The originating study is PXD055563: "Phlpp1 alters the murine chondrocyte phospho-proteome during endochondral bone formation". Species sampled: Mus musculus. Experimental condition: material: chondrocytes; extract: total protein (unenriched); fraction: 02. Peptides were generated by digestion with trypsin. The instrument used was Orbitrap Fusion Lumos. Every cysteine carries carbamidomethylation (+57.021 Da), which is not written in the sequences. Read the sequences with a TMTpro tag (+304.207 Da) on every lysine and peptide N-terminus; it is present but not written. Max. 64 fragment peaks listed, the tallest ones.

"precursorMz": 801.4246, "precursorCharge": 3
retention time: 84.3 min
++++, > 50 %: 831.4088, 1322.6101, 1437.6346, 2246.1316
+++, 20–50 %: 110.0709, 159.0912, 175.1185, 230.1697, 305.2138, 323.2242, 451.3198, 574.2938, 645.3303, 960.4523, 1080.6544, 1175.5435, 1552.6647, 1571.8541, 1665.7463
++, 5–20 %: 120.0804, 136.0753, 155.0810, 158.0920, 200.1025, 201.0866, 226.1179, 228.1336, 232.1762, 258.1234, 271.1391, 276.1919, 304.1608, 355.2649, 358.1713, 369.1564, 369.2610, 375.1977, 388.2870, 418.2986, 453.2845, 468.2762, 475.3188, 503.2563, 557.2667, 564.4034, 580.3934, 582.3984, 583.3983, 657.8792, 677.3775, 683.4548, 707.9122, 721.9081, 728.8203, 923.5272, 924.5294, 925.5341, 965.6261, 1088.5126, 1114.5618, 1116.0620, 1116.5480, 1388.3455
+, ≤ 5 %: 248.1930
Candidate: KIDDFSQEWAAQAER [99%]
Error: -0.1 ppm
Bonds covered: 14 of 14
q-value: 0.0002
Neutral mass: 2401.252 Da
What each peak is:
y11: 1322.6101
y12: 1437.6346
y7: 831.4088
y1: 175.1185
tag ion: 305.2138
y8: 960.4523
b4: 1080.6544
y10: 1175.5435
imm. W: 159.0912
b8: 1571.8541
y6: 645.3303
y14: 1665.7463
y5: 574.2938
y13: 1552.6647
b3: 965.6261
imm. F: 120.0804
y9: 1088.5126
y1-NH3: 158.0920
y3-NH3: 358.1713
y3: 375.1977
y4: 503.2563
b7++: 721.9081
b1++: 369.2610
b6++: 657.8792
int AAQ: 271.1391
y2: 304.1608
y5-NH3: 557.2667
int WA: 258.1234
int AQ: 200.1025
int AE: 201.0866